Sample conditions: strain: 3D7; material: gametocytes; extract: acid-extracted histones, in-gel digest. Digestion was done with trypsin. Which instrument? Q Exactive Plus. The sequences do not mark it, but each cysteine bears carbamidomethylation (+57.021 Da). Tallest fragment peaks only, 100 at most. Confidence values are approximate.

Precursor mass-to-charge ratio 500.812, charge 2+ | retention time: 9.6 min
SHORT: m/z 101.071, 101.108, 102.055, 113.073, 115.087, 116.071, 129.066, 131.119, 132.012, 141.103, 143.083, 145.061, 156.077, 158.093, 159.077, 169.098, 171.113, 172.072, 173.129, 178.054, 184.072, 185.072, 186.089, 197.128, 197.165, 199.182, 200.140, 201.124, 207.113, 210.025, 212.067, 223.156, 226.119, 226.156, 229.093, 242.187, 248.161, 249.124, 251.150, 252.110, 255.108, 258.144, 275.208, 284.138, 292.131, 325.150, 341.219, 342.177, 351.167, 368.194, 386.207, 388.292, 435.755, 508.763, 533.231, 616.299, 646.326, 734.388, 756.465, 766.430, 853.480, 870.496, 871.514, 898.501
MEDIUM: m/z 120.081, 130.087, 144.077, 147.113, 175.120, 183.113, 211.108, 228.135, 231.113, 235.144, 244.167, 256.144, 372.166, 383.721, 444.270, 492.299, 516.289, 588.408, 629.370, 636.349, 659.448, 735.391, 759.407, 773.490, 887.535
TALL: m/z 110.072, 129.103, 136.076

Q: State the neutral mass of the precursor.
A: In daltons, 999.609, from (m/z − 1.00728) × 2.

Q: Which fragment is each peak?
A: 147.11 is y1, 275.21 is y2, 388.29 is y3, 588.41 is y5, 659.45 is y6, 773.49 is y7, 887.54 is y8, 444.27 is y8²⁺, 228.14 is b2, 342.18 is b3, 129.10 is y1-H2O, 130.09 is y1-NH3, 756.47 is y7-NH3, 435.76 is y8-NH3²⁺, 211.11 is b2-NH3, 325.15 is b3-NH3, 200.14 is a2, 492.30 is prec-NH3²⁺, 386.21 is int NASI, 101.11 is immonium K

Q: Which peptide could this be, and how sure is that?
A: LNNASILKK
Assignment confidence: 0.99